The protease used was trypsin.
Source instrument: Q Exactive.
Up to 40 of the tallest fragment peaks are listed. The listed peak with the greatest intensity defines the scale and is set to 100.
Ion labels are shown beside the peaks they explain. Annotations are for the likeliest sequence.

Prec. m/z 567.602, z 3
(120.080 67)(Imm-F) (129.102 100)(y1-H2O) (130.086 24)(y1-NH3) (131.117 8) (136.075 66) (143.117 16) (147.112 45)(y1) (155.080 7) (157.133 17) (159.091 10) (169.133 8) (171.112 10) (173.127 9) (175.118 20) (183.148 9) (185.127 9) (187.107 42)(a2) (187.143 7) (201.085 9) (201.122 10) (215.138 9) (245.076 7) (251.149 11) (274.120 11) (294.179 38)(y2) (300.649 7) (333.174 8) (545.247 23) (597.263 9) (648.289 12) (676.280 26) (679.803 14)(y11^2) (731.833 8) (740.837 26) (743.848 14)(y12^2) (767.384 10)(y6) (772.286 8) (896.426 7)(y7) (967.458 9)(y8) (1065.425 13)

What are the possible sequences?
  DVKDEFAEAMRDFK	99%

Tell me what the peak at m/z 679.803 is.
The signal at m/z 679.803 is annotated y11^2: the last 11 residues (DEFAEAMRDFK), charge 2+.

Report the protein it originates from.
Tripeptidyl-peptidase 2 (TPP2, A0A671TKE1), residues 1030 to 1043.